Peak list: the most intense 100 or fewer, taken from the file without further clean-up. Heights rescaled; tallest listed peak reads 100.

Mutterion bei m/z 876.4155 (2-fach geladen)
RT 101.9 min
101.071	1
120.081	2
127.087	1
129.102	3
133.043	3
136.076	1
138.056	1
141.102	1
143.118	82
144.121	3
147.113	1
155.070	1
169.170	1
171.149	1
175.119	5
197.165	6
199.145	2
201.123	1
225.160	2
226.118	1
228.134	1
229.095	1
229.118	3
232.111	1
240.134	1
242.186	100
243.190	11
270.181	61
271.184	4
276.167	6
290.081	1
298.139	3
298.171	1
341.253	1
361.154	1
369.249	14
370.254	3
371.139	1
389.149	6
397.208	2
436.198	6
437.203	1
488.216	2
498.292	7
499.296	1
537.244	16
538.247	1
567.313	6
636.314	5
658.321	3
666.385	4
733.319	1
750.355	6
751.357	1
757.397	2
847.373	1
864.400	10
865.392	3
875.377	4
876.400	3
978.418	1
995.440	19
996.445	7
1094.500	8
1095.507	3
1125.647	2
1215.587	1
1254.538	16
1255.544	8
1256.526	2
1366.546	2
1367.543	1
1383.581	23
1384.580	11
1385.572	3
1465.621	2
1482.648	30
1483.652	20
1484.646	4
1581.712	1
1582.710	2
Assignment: [Carbamidomethyl]-LVVEC[Carbamidomethyl]VMNNVTC[Carbamidomethyl]TR
Estimated probability: 70%
Runners-up: anything else (confidence 30%)
Precursor neutral mass: 1750.816 Da
Fragment ions:
175.119  y1
276.167  y2
436.198  y3
537.244  y4
636.314  y5
750.355  y6
864.400  y7
995.440  y8
1094.500  y9
1254.538  y10
1383.581  y11
1482.648  y12
1581.712  y13
270.181  b2
369.249  b3
498.292  b4
658.321  b5
757.397  b6
1215.587  b10
847.373  y7-NH3
978.418  y8-NH3
1366.546  y11-NH3
1465.621  y12-NH3
143.118  a1
242.186  a2
341.253  a3
171.149  internal-VV-CO
199.145  internal-VV
201.123  internal-VT
229.095  internal-NN
229.118  internal-VE
290.081  internal-EC[Carbamidomethyl]
361.154  internal-VTC[Carbamidomethyl]
371.139  internal-VEC[Carbamidomethyl]-H2O
389.149  internal-VEC[Carbamidomethyl]
488.216  internal-VVEC[Carbamidomethyl]
133.043  imm. C(cam)
144.121  a1 13C
243.190  a2 13C
271.184  b2 13C
370.254  b3 13C
437.203  y3 13C
499.296  b4 13C
538.247  y4 13C
751.357  y6 13C
996.445  y8 13C
1095.507  y9 13C
1255.544  y10 13C
1367.543  y11-NH3 13C
1384.580  y11 13C
1385.572  y11 13C2
1483.652  y12 13C
1484.646  y12 13C2

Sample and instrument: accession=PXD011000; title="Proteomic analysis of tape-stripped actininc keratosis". Sample source (organism): Homo sapiens. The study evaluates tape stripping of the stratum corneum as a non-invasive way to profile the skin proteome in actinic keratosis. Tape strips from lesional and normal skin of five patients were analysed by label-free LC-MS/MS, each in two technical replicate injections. Sample details: material: skin stratum corneum (tape strip); clinical group: normal skin. Digested with trypsin. Instrument and fragmentation method: Q Exactive, HCD.